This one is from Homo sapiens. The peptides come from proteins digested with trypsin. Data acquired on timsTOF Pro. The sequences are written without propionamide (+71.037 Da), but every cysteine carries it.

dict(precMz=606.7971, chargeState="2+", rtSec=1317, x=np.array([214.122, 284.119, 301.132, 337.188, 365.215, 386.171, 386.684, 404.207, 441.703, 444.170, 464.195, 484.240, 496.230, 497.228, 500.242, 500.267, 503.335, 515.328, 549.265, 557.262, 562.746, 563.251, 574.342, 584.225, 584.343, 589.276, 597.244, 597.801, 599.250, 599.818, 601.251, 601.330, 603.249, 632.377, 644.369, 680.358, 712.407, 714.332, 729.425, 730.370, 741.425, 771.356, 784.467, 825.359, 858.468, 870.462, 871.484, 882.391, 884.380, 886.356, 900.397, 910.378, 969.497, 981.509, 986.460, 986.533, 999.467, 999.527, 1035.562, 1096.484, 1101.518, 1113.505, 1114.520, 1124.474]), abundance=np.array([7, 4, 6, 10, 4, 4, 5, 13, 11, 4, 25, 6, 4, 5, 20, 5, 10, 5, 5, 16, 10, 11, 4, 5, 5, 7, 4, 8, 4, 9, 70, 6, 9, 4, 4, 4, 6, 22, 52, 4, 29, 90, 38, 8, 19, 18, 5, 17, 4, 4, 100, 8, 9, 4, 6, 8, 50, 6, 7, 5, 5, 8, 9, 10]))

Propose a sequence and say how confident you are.
* VNVEGIHCDR: confident

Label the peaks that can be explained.
900.397 -> y7, 771.356 -> y6, 601.251 -> y4, 999.467 -> y8, 464.195 -> y3, 714.332 -> y5, 500.242 -> y8++, 882.391 -> y7-H2O, 557.262 -> y9++, 441.703 -> y7-H2O++, 1113.505 -> y9, 214.122 -> b2, 1096.484 -> y9-NH3, 584.225 -> y4-NH3

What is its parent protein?
Laminin subunit alpha-2 (LAMA2, P24043), residues 1138 to 1147.

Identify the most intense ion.
That's y7 at m/z 900.397, in other words the last 7 residues (EGIHCDR), charge 1+.

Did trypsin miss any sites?
No missed sites.